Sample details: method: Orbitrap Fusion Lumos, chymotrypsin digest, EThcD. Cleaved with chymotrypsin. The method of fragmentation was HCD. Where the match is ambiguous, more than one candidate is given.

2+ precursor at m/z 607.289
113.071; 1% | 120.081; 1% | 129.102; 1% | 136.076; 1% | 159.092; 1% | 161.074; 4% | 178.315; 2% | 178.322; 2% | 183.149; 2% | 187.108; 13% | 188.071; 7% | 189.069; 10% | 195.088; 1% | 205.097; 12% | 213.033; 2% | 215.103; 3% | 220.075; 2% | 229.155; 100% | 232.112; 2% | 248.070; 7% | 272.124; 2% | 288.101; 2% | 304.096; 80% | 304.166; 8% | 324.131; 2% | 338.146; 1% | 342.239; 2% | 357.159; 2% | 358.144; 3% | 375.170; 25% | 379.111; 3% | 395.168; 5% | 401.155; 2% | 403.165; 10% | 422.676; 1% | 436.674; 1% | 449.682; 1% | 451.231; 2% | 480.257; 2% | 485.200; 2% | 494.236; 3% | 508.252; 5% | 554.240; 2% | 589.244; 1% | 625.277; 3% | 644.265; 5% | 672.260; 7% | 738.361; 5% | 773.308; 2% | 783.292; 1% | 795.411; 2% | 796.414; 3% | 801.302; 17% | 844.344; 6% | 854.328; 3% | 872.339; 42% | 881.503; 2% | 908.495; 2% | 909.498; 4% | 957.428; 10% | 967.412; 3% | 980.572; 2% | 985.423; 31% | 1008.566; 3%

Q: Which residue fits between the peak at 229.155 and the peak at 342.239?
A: The spacing comes out at 113.084. That corresponds to leucine or isoleucine (L/I), residue mass 113.084.

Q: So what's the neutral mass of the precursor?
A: The calculation (m/z − 1.00728) × 2 returns 1212.563 Da.

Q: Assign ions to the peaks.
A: 195.088 -> internal GH, 220.075 -> a2, 229.155 -> y2, 248.070 -> b2, 324.131 -> internal GHE, 338.146 -> internal HEA, 342.239 -> y3, 379.111 -> b3, 395.168 -> internal GHEA, 401.155 -> b7++, 436.674 -> b8++, 451.231 -> internal HEAL, 644.265 -> a6, 672.260 -> b6, 773.308 -> a7, 783.292 -> b7-H2O, 801.302 -> b7, 844.344 -> a8, 854.328 -> b8-H2O, 872.339 -> b8, 957.428 -> a9, 967.412 -> b9-H2O, 985.423 -> b9

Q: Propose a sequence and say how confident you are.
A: SC[Carbamidomethyl]MVGHEALPL - 99%

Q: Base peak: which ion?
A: Assignment for m/z 229.155: y2, i.e. the last 2 residues (PL), charge 1+.